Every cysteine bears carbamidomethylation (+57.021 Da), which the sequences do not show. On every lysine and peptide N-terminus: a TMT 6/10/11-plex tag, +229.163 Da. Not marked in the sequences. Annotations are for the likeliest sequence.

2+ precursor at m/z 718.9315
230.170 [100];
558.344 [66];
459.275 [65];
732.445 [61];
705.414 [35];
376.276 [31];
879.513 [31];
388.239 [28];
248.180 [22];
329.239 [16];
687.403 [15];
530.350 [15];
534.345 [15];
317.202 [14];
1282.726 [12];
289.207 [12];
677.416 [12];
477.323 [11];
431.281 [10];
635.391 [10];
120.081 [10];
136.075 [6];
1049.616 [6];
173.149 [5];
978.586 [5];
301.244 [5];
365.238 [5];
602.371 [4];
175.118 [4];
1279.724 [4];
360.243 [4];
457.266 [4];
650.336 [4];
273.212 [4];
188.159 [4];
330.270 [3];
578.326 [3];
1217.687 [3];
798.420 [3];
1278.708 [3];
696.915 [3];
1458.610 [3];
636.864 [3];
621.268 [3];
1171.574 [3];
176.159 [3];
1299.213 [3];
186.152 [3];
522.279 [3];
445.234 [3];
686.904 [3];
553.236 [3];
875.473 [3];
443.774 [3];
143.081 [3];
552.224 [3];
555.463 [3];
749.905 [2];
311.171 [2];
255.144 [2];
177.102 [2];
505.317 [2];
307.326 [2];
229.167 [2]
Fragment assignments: 120.081 is Imm-F; 143.081 is int. AA; 230.170 is tag ion; 289.207 is a(1); 317.202 is b(1); 360.243 is a(2); 376.276 is y(1); 388.239 is b(2); 431.281 is a(3); 459.275 is b(3); 477.323 is y(2); 530.350 is a(4); 534.345 is y(3); 558.344 is b(4); 635.391 is y(4); 677.416 is a(5); 687.403 is b(5)-18; 705.414 is b(5); 732.445 is y(5); 879.513 is y(6); 978.586 is y(7); 1049.616 is y(8)
Sequences that fit:
  SAAVFPTGTK 0.99
Modified residues: only the fixed ones; Molecular formula: C60[13C]8H111N13[15N]2O18; Calculated mass: 1435.8441 Da; Error: +3.1 ppm; Bonds covered: 9 of 9; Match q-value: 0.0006; Protein match: Xaa-Pro aminopeptidase 1 (XPNPEP1, Q9NQW7); Taxon: Homo sapiens; Neutral mass: 1435.848 Da; Termini: one end was not made by the enzyme

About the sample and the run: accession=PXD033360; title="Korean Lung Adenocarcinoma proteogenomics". The material is from Homo sapiens. Sample conditions: material: lung tissue; clinical group: never-smoker lung adenocarcinoma without EGFR or ALK alteration; extract: tryptic peptides, high-pH reversed-phase fraction, global proteome; fraction: 16. Digested with trypsin. For these measurements the instrument was Q Exactive and fragmentation was done by HCD.